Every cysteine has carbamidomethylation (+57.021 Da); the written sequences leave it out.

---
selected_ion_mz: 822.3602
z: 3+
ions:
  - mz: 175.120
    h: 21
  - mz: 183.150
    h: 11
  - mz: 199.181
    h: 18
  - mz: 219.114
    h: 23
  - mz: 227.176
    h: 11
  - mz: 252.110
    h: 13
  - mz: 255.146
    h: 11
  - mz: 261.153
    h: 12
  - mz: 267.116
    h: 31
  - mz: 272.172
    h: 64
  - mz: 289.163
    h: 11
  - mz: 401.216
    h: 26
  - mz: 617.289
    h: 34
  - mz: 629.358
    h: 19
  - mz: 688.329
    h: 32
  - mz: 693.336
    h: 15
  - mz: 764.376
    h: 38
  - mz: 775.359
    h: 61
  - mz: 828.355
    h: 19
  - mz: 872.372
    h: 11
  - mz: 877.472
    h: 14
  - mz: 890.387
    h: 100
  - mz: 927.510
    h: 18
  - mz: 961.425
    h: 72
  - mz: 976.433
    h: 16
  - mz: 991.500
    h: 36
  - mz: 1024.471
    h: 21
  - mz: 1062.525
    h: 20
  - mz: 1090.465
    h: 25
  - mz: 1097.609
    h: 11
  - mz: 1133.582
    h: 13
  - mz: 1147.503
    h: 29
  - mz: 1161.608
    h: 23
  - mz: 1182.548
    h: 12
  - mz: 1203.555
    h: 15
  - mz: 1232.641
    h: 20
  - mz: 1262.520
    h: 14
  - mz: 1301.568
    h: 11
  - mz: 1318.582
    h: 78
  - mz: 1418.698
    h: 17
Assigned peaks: y_1 175.120, y_2 272.172, y_3 401.216, y_5 617.289, y_6 688.329, y_7 775.359, y_8 890.387, y_9 961.425, y_10 1147.503, y_11 1262.520, b_9 1090.465, b_10 1203.555, b_11 1318.582, y_2-NH3 255.146, y_8-H2O 872.372, a_2 267.116, HN internal 252.110
Peptide candidates:
- YMTLTHNDNIDWADSATDEPR [near certain]
Modified residues: none | Mass error: -0.5 ppm | Cleavages seen: 11 of 20 | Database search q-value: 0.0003 | From protein: Membrane dipeptidase (Peptidase family M19) (SRIMR7_24930, A0ABY3Z503) | Protein positions: 148-168 | Species: Streptomyces rimosus | Observed mass: 2464.059 Da | Stretches of unproven order: Y1-N9, T17-D18

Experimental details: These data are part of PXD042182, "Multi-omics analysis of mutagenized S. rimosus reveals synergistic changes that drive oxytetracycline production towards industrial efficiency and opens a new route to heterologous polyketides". The sample was prepared from Streptomyces rimosus subsp. rimosus. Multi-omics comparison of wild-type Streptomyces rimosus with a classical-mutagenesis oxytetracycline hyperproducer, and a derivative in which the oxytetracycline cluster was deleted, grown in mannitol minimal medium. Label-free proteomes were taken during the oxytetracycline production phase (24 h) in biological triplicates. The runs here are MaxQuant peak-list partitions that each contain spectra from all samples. Sample details: material: cells. Enzymatic digestion was performed using trypsin. The mass spectrometer was Q Exactive HF. Peaks come from MaxQuant's processed lists, in which most multiply charged fragments are given as 1+.